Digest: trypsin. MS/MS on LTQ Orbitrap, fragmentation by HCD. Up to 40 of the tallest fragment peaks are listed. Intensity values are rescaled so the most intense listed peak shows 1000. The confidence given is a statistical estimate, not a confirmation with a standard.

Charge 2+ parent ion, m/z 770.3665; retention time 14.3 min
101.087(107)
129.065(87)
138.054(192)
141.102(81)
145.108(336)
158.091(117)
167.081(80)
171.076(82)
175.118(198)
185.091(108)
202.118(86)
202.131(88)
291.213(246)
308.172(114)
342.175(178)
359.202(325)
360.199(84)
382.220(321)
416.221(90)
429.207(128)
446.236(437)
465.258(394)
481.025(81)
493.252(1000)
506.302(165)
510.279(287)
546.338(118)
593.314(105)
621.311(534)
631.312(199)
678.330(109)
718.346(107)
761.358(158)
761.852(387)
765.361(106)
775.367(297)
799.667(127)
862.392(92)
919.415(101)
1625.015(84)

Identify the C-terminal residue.
R, arginine.

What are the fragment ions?
y1 +R 175.118; y3 +PS 359.202; y4 +S 446.236; y6 +GQ 631.312; y7 +S 718.346; y8 +G 775.367; y9 +S 862.392; y10 +G 919.415; b1 +[iTRAQ4plex]-Y 308.172; b3 +GQ 493.252; b4 +Q 621.311; b5 +G 678.330; b6 +S 765.361; y1-NH3 158.091; y3-NH3 342.175; y4-NH3 429.207; a3 465.258; a4 593.314; prec-H2O 2+ 761.358; prec-NH3 2+ 761.852; int(SP-H2O) 167.081; int(SP) 185.091; cleaved tag 145.108

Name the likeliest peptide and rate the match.
[iTRAQ4plex]-YGQQGSGSGQSPSR (prob. 0.99)